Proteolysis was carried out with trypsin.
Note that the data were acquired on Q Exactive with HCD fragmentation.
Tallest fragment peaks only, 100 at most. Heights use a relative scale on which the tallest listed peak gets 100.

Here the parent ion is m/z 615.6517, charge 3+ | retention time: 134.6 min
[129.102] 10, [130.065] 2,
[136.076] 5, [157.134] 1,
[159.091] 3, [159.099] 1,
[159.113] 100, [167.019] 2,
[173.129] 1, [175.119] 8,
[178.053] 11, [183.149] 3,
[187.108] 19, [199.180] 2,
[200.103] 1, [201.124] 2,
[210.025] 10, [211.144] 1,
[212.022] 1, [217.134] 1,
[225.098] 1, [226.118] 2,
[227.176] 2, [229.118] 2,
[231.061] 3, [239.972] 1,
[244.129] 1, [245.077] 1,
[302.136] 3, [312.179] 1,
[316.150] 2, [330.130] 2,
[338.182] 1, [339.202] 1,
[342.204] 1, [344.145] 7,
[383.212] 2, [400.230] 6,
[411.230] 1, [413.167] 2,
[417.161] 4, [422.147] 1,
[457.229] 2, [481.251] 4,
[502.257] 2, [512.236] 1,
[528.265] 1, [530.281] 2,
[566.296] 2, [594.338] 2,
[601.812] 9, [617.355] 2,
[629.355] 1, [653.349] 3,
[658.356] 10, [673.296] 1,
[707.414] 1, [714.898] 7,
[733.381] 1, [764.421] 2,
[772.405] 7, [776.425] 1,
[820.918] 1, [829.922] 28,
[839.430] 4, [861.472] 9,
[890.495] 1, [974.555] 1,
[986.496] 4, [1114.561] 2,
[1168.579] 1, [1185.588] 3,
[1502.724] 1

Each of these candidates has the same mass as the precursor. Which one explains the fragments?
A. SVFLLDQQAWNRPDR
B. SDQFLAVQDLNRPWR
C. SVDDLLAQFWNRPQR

Option C: SVDDLLAQFWNRPQR.

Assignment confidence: 99%
Assigned peaks:
a2	159.113
y13^2	829.922
b2	187.108
y10^2	658.356
y9^2	601.812
y1	175.119
y12^2	772.405
int(DDL)	344.145
y11^2	714.898
y3	400.230
y7-17	986.496
b4	417.161
y6-17	839.430
b3	302.136
y9-17	1185.588
y5-17	653.349
imm. W	159.091
int(DD)	231.061
int(WNR)	457.229
y8-17	1114.561
int(DL)	229.118
int(LL)	227.176
int(PQ)	226.118
int(LL-28)	199.180
y8^2	566.296
int(DL-28)	201.124
int(VDD)	330.130
b5-18	512.236
y13-18^2	820.918
int(AQ)	200.103
int(DLL)	342.204